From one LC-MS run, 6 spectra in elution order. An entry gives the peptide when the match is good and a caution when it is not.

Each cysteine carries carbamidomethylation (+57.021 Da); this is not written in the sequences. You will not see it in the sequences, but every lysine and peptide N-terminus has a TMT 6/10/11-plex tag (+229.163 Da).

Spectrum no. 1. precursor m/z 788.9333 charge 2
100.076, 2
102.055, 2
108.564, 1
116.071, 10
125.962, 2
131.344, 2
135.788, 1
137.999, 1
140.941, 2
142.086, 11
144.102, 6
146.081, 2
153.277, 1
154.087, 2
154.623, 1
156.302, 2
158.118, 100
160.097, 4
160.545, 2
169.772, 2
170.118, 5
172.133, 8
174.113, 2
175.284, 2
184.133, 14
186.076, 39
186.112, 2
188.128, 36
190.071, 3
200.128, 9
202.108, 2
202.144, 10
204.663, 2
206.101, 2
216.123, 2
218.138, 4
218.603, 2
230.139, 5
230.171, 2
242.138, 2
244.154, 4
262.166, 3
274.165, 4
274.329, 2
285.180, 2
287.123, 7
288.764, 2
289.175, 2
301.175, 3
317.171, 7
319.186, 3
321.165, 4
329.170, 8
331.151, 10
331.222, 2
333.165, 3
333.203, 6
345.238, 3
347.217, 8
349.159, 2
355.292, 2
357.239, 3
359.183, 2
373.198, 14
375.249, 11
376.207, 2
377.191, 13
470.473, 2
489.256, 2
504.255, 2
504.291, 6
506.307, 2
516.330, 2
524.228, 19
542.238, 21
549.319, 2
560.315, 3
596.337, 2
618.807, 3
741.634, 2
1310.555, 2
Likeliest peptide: unidentified
Measured neutral mass: 1575.852 Da

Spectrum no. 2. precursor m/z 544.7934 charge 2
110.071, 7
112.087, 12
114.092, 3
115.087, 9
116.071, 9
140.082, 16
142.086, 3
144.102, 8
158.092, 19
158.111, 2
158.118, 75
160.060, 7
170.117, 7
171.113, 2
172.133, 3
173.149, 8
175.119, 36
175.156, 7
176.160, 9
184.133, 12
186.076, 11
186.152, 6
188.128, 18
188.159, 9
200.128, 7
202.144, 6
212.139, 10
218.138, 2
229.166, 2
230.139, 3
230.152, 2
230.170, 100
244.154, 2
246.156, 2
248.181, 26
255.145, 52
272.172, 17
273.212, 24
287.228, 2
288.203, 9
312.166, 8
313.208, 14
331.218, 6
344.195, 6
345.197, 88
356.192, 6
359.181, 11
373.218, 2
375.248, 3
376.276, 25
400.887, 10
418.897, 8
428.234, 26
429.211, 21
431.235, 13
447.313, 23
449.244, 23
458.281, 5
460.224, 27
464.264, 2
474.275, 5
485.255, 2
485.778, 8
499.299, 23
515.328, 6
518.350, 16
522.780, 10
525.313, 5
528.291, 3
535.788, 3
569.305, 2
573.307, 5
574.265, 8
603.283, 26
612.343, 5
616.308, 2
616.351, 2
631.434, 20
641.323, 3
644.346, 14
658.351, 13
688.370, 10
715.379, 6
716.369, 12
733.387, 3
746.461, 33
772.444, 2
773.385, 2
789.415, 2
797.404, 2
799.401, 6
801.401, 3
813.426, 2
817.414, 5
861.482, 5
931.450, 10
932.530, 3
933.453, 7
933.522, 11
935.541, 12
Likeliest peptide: no peptide assigned
Measured neutral mass: 1087.572 Da

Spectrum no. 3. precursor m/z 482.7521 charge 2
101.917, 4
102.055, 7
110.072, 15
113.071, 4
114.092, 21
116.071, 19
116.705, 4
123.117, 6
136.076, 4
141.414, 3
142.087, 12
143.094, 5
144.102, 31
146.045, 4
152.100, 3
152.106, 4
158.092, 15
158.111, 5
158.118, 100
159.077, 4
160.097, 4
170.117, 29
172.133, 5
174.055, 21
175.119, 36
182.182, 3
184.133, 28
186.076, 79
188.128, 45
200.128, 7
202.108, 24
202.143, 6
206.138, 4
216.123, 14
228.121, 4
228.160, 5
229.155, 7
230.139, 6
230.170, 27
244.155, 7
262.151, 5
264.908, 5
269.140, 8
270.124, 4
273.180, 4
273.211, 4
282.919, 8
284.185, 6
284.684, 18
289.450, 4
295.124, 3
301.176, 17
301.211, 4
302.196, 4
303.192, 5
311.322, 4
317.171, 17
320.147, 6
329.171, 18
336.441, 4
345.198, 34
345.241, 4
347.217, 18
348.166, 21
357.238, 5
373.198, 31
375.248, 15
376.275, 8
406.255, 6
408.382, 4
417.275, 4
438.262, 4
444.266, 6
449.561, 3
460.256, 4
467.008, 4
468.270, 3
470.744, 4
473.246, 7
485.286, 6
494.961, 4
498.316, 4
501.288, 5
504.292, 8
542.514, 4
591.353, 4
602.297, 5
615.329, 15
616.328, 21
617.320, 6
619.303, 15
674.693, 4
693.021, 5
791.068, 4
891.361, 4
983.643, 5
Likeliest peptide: unidentified
Measured neutral mass: 963.490 Da

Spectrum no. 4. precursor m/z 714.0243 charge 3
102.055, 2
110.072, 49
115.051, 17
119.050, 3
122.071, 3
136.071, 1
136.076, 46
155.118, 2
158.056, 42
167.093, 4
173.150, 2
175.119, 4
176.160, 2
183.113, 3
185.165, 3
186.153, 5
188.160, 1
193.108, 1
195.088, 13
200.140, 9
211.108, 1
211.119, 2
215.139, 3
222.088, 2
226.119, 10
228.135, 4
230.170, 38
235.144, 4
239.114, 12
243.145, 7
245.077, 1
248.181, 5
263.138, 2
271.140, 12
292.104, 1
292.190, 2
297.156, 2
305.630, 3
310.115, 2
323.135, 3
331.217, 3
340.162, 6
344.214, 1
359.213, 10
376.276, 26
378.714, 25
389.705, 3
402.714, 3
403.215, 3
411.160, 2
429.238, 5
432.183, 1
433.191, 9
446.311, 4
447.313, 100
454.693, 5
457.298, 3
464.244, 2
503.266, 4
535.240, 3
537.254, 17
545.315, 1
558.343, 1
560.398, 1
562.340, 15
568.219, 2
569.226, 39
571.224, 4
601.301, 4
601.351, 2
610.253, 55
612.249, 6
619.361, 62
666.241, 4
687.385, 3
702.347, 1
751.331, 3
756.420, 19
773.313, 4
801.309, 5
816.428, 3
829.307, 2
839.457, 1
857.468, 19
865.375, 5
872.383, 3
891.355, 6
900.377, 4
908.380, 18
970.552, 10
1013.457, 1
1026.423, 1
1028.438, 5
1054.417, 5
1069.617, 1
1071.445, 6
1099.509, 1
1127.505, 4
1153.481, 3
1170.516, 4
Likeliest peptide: unassigned
Measured neutral mass: 2139.051 Da

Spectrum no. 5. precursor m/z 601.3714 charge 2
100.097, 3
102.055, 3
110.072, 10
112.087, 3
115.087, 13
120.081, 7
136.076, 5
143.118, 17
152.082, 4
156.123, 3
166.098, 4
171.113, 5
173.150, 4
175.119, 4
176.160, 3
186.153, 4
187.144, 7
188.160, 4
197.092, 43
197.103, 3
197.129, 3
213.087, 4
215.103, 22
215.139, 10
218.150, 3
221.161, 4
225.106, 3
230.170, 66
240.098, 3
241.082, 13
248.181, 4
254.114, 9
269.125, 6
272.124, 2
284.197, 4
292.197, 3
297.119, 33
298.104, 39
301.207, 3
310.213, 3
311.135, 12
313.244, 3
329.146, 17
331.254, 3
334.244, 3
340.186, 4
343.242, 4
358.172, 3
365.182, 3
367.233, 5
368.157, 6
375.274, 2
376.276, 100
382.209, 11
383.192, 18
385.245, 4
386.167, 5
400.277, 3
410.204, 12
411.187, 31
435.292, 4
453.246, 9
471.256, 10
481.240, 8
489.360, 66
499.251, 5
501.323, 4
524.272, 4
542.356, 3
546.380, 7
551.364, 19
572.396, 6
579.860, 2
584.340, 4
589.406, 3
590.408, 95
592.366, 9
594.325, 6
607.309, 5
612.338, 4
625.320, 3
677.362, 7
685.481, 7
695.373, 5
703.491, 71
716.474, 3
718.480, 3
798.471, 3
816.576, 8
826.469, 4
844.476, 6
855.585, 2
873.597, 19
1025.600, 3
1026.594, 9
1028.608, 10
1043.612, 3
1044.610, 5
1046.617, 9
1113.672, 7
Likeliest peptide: no peptide assigned
Measured neutral mass: 1200.728 Da

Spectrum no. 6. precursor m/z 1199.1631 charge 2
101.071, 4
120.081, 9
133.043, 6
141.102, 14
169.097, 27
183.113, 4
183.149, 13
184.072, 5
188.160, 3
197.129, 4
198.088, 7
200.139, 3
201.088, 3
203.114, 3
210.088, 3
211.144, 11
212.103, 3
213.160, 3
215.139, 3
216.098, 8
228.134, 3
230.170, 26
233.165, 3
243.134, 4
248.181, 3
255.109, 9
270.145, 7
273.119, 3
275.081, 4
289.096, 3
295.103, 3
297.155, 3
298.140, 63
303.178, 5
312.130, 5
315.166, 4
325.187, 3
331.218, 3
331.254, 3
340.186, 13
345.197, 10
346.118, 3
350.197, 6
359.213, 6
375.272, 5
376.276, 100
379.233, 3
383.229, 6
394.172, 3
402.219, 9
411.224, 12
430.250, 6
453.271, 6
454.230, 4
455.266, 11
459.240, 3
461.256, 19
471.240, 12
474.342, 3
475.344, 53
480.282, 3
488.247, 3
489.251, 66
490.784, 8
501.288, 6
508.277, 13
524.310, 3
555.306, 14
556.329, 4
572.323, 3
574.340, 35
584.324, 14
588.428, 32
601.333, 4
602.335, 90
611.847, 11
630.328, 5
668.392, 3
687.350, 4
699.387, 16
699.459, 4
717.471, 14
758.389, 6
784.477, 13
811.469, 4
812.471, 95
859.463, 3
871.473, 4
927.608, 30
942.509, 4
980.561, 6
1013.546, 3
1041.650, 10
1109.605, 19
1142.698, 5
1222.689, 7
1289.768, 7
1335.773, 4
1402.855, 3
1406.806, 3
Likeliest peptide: EAAEGALAAVLALEAGLSVEQR (likely, 80%)
Measured neutral mass: 2396.312 Da
Labelled peaks:
y2: 303.178
y8: 859.463
b1: 359.213
b2: 430.250
b3: 501.288
b4: 630.328
b5: 687.350
b6: 758.389
b7: 871.473
b8: 942.509
b9: 1013.546
y16-H2O²⁺: 811.469
a1: 331.218
a4: 602.335
imm Q: 101.071
cleaved tag: 230.170

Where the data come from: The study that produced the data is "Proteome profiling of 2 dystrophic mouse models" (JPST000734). Species of origin: Mus musculus. Sample details: strain: C57BL/6 background; material: tibialis anterior muscle; health: mixed: healthy and Duchenne muscular dystrophy models; time: 16 weeks of age; multiplexed genotypes: wild type, mdx, mdx52 (3 mice each); fraction: IEF fraction 19. Proteins were subjected to digestion with trypsin. Spectra were recorded on Q Exactive using HCD fragmentation.